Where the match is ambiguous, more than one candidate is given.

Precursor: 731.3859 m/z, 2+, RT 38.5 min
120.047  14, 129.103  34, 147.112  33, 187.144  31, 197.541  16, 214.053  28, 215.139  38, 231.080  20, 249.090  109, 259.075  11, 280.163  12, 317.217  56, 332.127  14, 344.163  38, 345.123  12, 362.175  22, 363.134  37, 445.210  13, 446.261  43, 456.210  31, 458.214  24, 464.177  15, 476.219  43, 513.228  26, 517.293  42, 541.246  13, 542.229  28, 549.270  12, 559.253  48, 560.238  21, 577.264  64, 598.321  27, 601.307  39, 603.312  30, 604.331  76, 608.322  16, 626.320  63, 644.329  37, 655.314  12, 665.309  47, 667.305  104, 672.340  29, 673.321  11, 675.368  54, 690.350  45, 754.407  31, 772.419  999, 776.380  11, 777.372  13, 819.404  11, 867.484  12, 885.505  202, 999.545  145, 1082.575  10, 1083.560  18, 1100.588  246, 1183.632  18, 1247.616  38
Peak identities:
- y8, 772.419
- y11, 1100.588
- y9, 885.505
- y10, 999.545
- int TM[+15.9949], 249.090
- y6, 604.331
- b5, 577.264
- y3, 317.217
- y7, 675.368
- b5-H2O, 559.253
- b6, 690.350
- int M[+15.9949]TNL, 476.219
- y4, 446.261
- y5, 517.293
- b2, 215.139
- y12, 1247.616
- b3-H2O, 344.163
- int M[+15.9949]TN, 363.134
- y1-H2O, 129.103
- y1, 147.112
- int PASAE, 456.210
- y8-H2O, 754.407
- a2, 187.144
- b6-H2O, 672.340
- int PASAEG, 513.228
- b3, 362.175
- b5-NH3, 560.238
- int TM[+15.9949]-H2O, 231.080
- y12-CH4SO, 1183.632
- y11-NH3, 1083.560
- int TM[+15.9949]TN, 464.177
- b4-H2O, 445.210
- a5, 549.270
- y9-H2O, 867.484
- int M[+15.9949]TN-H2O, 345.123
- b6-NH3, 673.321
- y11-H2O, 1082.575
Proposed sequence: LTM[+15.9949]TNLPASAEGLK
Reliability: secure
Other candidates: none in contention
Molecular formula: C62H108N16O22S; Monoisotopic mass: 1460.7545 Da; Share of listed intensity explained: 83%; Bond coverage: 11 of 13; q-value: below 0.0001; Species: Sordaria macrospora; Residues whose order the peaks leave open: L1-T2, G12-L13

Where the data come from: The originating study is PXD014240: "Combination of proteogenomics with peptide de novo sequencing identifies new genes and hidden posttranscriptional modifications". Sample origin: Sordaria macrospora. Recorded for this sample: strain: R19027 (wild type); genotype: wild type; genome: PRJNA391581; material: mycelium; time: 7 days; medium: BMM liquid medium; method: trypsin digestion, pH 8. The digest was prepared with trypsin.